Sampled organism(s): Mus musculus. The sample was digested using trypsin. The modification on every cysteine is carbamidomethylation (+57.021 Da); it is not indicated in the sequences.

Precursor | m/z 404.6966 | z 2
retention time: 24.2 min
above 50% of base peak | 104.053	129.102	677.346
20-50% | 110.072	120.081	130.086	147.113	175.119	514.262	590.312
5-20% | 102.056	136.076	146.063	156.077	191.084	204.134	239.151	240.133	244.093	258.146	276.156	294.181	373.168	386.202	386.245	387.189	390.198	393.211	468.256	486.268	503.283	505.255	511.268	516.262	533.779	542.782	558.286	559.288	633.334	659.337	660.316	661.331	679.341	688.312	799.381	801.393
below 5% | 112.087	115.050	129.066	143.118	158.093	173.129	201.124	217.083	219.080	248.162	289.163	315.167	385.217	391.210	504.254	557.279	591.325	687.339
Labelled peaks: y1 +K 147.113, y2 +E 276.156, y3 +N 390.198, y4 +L 503.283, y5 +S 590.312, y6 +S 677.346, b2 +MS 219.080, y1-H2O 129.102, y1-NH3 130.086, y2-H2O 258.146, y3-NH3 373.168, y6-H2O 659.337, y6-NH3 660.316, a2 191.084, int. SLN 315.167, imm(E) 102.056, imm(M) 104.053
Likeliest peptide: MSSLNEK 0.99
Modifications: none; Chemical formula: C32H57N9O13S; Mass error: -1.2 ppm; Intensity explained: 51%; Source protein: Chemerin-like receptor 1 (Cmklr1, P97468); Order not shown by the fragments: none